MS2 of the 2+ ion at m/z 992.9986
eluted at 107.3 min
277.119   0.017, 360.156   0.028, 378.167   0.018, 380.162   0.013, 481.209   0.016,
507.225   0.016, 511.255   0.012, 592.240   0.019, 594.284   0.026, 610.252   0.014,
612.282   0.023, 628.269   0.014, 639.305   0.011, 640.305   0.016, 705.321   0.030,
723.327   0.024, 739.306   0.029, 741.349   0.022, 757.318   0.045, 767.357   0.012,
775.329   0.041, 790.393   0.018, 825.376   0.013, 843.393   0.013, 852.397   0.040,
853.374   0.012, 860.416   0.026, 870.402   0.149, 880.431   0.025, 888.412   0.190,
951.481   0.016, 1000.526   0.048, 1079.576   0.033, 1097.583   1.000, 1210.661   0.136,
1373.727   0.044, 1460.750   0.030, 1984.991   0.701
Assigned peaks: 790.393 y7, 1000.526 y9 +PL, 1097.583 y10 +P, 1210.661 y11 +L, 1373.727 y12 +Y, 1460.750 y13 +S, 277.119 b2 +FE, 378.167 b3 +T, 775.329 b6 +FSY, 888.412 b7 +L, 1079.576 y10-H2O, 360.156 b3-H2O, 507.225 b4-H2O, 757.318 b6-H2O, 870.402 b7-H2O, 860.416 a7, 1984.991 precursor, 511.255 int. FSYL
Plausible peptides:
  FETFSYLPPLTDDQIAK	0.99
Modified residues: none | Theoretical neutral mass: 1983.9830 Da | Share of listed intensity explained: 87% | Backbone bonds with an ion: 8 of 16 | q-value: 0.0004

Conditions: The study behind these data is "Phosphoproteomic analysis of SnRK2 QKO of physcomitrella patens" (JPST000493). Conditions of this sample: organism: Physcomitrella patens. The peptides come from proteins digested with trypsin. Source instrument: TripleTOF 5600.